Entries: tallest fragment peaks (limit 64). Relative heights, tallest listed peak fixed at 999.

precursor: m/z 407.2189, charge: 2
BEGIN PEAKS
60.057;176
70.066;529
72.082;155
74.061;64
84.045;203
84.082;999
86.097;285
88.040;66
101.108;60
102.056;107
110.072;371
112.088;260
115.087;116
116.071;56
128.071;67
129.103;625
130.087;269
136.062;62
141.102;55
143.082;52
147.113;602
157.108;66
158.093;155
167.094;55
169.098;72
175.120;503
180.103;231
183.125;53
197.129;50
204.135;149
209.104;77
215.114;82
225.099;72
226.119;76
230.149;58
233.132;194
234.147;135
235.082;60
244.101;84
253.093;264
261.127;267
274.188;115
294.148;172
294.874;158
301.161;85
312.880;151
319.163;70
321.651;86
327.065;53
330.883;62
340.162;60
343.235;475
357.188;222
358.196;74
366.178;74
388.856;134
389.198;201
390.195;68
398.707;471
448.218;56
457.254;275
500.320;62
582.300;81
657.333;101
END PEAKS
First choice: RAEPQGR - 99%
PTMs: none
Error: -2.5 ppm
Matched intensity: 28%
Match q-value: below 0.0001
Protein's organism: Homo sapiens
Observed mass: 812.423 Da
Order not shown by the fragments: A2-E3, P4-Q5
Fragment assignments: {"Imm-P": 70.07, "Imm-E-H2O": 84.05, "Imm-E": 102.06, "Imm-R-NH3": 112.09, "y1-H2O": 157.11, "y1-NH3": 158.09, "y1": 175.12, "y2-NH3": 215.11, "b3-NH3": 340.16, "b3": 357.19, "parent-NH3++": 398.71, "y4": 457.25, "b5": 582.30, "y6": 657.33}

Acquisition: The sample was obtained from Homo sapiens. Recorded for this sample: treatment: vehicle (DMSO); time: 7 h; method: label-free. The proteins were cleaved with trypsin. Peptides were fragmented with HCD.